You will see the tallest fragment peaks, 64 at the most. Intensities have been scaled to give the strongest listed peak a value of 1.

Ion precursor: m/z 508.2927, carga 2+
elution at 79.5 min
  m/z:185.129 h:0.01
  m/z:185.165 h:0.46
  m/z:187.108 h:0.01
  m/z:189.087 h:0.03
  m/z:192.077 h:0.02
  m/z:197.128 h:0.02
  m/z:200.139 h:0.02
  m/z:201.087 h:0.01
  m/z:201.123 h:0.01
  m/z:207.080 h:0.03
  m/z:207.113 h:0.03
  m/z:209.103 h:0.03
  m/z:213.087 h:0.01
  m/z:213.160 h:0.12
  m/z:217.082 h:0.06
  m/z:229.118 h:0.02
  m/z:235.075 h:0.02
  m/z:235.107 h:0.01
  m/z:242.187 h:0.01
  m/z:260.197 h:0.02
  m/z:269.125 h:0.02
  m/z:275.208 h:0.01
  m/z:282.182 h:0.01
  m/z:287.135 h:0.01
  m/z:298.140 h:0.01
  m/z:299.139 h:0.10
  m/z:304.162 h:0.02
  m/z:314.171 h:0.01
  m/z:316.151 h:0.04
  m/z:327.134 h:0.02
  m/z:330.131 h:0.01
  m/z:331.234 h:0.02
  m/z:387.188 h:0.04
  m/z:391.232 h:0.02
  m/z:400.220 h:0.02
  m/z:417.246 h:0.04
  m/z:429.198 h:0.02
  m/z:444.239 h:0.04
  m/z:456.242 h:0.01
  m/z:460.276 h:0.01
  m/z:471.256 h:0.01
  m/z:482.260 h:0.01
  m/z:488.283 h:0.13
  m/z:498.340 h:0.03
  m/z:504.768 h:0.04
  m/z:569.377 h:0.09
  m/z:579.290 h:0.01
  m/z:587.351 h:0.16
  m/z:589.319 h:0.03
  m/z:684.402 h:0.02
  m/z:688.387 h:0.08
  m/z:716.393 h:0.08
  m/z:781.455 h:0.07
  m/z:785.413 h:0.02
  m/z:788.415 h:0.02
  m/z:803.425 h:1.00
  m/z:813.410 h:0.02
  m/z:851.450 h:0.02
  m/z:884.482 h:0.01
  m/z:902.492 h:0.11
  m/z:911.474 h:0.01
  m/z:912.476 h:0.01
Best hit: LVSEVALER
Certainty: 99%
Molecular formula: C44H78N12O15
Mass error: -0.1 ppm
Matched intensity: 72%
Backbone bonds with an ion: 7 of 8
Taxon: Chlorobaculum tepidum
Measured neutral mass: 1014.571 Da
Residues the ladder does not order: E8-R9
Fragment matches:
mz,ion
185.129,int(AL)
185.165,a2
187.108,int(VS)
189.087,int(SE-CO)
201.123,int(EV-CO)
213.160,b2
217.082,int(SE)
229.118,int(EV)
282.182,b3-H2O
287.135,y2-NH3
298.140,int(VSE-H2O)
304.162,y2
314.171,int(ALE)
316.151,int(VSE)
387.188,int(SEVA)
400.220,y3-NH3
417.246,y3
471.256,y4-NH3
488.283,y4
587.351,y5
716.393,y6
785.413,y7-H2O
803.425,y7
884.482,y8-H2O
902.492,y8
Likely interfering peptide: YYVEEALK, 2+, precursor 507.76. Ions: y2 260.197, b2 327.134, y3 331.234, y4 460.276, y5 589.319, y6 688.387, y7 851.450

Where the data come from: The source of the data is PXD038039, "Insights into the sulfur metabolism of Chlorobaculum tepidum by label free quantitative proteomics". The material is from Chlorobaculum tepidum TLS. Sample details: material: whole cell lysate; time: 20 hours post incubation. Digestion was done with trypsin. Fragmented by HCD.